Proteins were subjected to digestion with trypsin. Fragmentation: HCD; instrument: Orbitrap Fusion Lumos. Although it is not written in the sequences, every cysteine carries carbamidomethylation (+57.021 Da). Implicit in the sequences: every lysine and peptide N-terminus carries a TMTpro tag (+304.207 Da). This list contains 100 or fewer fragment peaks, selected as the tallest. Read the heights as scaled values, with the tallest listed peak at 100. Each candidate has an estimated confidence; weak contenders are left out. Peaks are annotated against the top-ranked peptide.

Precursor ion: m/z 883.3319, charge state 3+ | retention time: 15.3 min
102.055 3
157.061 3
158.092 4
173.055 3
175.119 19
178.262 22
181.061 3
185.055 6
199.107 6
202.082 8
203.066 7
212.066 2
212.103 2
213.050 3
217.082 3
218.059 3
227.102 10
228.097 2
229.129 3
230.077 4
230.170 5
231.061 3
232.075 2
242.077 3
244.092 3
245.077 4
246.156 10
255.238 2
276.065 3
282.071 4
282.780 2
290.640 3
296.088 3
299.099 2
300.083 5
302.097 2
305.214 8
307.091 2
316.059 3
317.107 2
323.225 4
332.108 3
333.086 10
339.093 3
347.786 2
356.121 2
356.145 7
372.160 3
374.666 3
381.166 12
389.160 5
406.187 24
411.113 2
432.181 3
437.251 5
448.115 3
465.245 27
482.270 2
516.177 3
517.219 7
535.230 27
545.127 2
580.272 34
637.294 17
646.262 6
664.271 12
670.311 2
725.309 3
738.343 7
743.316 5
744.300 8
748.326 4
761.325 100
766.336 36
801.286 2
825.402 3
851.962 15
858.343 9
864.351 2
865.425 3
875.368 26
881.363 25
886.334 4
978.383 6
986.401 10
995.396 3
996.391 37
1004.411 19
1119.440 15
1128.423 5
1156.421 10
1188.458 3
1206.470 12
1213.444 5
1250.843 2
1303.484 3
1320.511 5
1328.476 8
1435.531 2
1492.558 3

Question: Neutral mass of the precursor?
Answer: Multiplying (m/z − 1.00728) by 3 gives a neutral mass of 2646.974 Da.

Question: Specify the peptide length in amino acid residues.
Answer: 20 amino acid residues.

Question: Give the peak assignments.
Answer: 102.055 [imm. E], 158.092 [y1-NH3], 173.055 [int. DG], 175.119 [y1], 185.055 [int. SD-H2O], 199.107 [int. PE-CO], 202.082 [int. NS], 203.066 [int. SD], 212.103 [int. NP], 217.082 [int. ED-CO], 218.059 [int. CG], 227.102 [int. PE], 229.129 [y2-NH3], 230.077 [int. DN], 231.061 [int. DD], 232.075 [int. CA], 244.092 [int. EN], 245.077 [int. ED], 246.156 [y2], 276.065 [int. DC], 299.099 [int. DNS-H2O], 302.097 [int. DGE], 305.214 [tag ion], 317.107 [int. DNS], 332.108 [int. SDE], 333.086 [int. DCG], 356.145 [int. PEE], 372.160 [y6-H2O^2], 381.166 [y6^2], 389.160 [y3-NH3], 406.187 [y3], 437.251 [a1], 448.115 [int. DDCG], 465.245 [b1], 516.177 [int. PEEC], 517.219 [y4-H2O], 535.230 [y4], 580.272 [b2], 637.294 [b3], 646.262 [y5-H2O], 664.271 [y5], 738.343 [a4], 743.316 [y6-H2O], 744.300 [y6-NH3], 748.326 [b4-H2O], 761.325 [y6], 766.336 [b4], 858.343 [y7-NH3], 875.368 [y7], 881.363 [b5], 978.383 [b6-H2O], 986.401 [y8-H2O], 996.391 [b6], 1004.411 [y8], 1119.440 [y9], 1128.423 [a7], 1156.421 [b7], 1188.458 [y10-H2O], 1206.470 [y10], 1213.444 [b8], 1303.484 [y11-NH3], 1320.511 [y11], 1328.476 [b9], 1435.531 [y12], 1492.558 [y13]

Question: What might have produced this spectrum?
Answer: CDGEDDCGDNSDENPEECAR
Conf.: confident

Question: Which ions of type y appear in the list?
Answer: y1, y2, y3, y4, y5, y6, y7, y8, y9, y10, y11, y12 and y13.

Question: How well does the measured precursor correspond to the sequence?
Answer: Calculated m/z: 883.3295; error: +2.8 ppm.

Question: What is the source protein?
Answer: Prolow-density lipoprotein receptor-related protein 1 (Lrp1, Q91ZX7), residues 3674 to 3693.